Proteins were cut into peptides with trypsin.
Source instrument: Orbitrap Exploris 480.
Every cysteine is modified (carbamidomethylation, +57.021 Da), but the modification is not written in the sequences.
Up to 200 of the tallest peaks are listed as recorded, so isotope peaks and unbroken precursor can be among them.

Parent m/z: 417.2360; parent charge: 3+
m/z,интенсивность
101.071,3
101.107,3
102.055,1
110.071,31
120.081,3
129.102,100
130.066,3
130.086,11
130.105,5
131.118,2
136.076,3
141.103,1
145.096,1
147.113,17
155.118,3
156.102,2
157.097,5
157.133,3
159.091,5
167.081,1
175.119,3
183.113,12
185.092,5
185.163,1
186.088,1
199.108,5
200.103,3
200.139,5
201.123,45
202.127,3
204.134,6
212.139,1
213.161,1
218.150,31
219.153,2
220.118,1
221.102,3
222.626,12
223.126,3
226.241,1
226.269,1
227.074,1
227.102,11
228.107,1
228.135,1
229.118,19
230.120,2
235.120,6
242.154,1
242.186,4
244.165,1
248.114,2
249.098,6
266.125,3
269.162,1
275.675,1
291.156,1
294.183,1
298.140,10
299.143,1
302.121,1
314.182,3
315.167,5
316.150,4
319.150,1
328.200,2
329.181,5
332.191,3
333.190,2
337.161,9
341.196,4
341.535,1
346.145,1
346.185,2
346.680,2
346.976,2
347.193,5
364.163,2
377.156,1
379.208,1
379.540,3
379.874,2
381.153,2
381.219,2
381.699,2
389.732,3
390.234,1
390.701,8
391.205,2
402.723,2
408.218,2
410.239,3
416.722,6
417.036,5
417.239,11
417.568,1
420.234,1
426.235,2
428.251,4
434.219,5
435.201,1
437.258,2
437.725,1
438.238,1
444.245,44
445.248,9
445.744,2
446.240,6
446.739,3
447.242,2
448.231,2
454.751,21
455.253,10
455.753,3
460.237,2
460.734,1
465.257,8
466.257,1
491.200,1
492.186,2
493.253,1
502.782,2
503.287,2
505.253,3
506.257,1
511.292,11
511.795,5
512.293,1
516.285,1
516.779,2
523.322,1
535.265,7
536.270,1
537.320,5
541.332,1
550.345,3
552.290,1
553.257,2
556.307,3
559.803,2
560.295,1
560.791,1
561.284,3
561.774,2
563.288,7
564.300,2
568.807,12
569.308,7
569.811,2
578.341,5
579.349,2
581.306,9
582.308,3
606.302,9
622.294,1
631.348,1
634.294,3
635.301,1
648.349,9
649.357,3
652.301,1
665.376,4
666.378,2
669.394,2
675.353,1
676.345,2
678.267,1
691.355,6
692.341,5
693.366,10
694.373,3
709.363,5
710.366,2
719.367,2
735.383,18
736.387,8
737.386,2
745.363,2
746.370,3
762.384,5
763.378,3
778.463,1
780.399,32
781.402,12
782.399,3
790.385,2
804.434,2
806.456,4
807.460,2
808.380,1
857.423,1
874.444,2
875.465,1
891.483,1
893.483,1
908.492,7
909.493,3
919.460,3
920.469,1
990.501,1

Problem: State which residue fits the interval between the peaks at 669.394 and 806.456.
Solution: Gap of 137.062 observed, consistent with residue mass 137.059 for histidine (H).

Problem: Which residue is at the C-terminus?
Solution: Lysine, K.

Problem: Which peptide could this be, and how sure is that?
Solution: {"LDLKAQHPEAK": 0.99}

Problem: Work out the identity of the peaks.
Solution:
101.07,immonium Q
101.11,immonium K
102.06,immonium E
110.07,immonium H
129.10,y1-H2O
130.09,y1-NH3
130.11,y1-H2O M+1
147.11,y1
199.11,internal PE-CO
200.10,internal AQ
200.14,y2-H2O
201.12,a2
202.13,a2 M+1
218.15,y2
219.15,y2 M+1
222.63,y4++
223.13,y4++ M+1
227.10,internal PE
228.11,internal PE M+1
229.12,b2
230.12,b2 M+1
235.12,internal HP
242.19,internal LK
266.13,internal QH
291.16,y5++
298.14,internal PEA
299.14,internal PEA M+1
328.20,internal KAQ
329.18,y3-H2O
337.16,internal AQH
341.20,y9+++
347.19,y3
364.16,internal HPE
379.54,y10+++
379.87,y10+++ M+1
381.70,y7-H2O++
390.70,y7++
391.21,y7++ M+1
426.24,y4-H2O
428.25,internal DLKA
435.20,internal HPEA
444.25,y4
445.25,y4 M+1
445.74,y8-H2O++
446.24,y8-NH3++
446.74,y8-NH3++ M+1
447.24,y8-NH3++ M+2
454.75,y8++
455.25,y8++ M+1
455.75,y8++ M+2
465.26,internal KAQH
466.26,internal KAQH M+1
502.78,y9-NH3++
503.29,y9-NH3++ M+1
511.29,y9++
511.80,y9++ M+1
512.29,y9++ M+2
516.78,b9++
523.32,b5-H2O
541.33,b5
552.29,b10++
559.80,y10-H2O++
560.30,y10-NH3++
563.29,y5-H2O
568.81,y10++
569.31,y10++ M+1
569.81,y10++ M+2
581.31,y5
582.31,y5 M+1
669.39,b6
691.36,y6-H2O
692.34,y6-NH3
709.36,y6
710.37,y6 M+1
762.38,y7-H2O
763.38,y7-NH3
780.40,y7
781.40,y7 M+1
782.40,y7 M+2
806.46,b7
807.46,b7 M+1
908.49,y8
909.49,y8 M+1